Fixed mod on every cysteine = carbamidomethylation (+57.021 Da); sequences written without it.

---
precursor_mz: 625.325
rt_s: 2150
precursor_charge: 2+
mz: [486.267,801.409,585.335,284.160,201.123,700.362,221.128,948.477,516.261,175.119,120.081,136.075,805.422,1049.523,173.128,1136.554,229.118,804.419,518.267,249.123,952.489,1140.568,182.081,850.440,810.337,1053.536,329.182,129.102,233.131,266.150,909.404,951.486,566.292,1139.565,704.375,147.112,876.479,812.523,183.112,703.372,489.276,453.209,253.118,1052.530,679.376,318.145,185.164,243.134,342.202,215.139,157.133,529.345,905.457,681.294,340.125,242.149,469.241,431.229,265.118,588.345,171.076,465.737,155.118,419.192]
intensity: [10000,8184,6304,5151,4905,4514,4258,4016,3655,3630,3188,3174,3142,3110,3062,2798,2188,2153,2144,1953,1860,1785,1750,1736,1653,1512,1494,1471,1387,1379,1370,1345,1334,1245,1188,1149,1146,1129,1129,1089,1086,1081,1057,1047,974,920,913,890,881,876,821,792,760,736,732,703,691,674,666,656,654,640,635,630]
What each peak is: 175.119 y1 | 486.267 y4 | 585.335 y5 | 700.362 y6 | 801.409 y7 | 948.477 y8 | 1049.523 y9 | 1136.554 y10 | 201.123 b2 | 469.241 y4-NH3 | 465.737 y8-H2O++ | 516.261 y9-H2O++ | 183.112 b2-H2O | 284.160 b3-H2O | 431.229 b4-H2O | 173.128 a2 | 221.128 int. TF-CO | 249.123 int. TF | 120.081 imm(F)
Peptide: ISTFTDVPVDR
Chance of being right: 0.99
Formula: C55H88N14O19
Intensity explained: 56%
Bonds covered: 8 of 10
Order not fixed by the main ion series: P8-D10

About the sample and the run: Protease for the digest: trypsin. Fragmentation by HCD; spectra measured on Orbitrap Fusion.